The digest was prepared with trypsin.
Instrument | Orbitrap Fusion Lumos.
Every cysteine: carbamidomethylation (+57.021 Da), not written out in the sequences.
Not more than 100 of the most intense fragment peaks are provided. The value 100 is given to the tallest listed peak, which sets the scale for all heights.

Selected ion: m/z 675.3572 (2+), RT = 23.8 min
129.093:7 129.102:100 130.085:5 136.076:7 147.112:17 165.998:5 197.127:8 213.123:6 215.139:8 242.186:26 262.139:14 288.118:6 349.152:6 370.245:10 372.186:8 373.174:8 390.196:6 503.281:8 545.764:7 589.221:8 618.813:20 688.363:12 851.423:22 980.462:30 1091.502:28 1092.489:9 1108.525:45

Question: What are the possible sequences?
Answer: LKQEYNALQDK, probability 0.99

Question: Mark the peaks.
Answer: 129.102 (y1-H2O+); 1108.525 (y9+); 980.462 (y8+); 1091.502 (y9-NH3+); 242.186 (b2+); 851.423 (y7+); 618.813 (y10++); 147.112 (y1+); 262.139 (y2+); 688.363 (y6+); 370.245 (b3+); 373.174 (y3-NH3+); 372.186 (y3-H2O+); 503.281 (y4+); 545.764 (y9-H2O++); 136.076 (Imm-Y); 390.196 (y3+); 349.152 (internal YNA); 130.085 (y1-NH3+)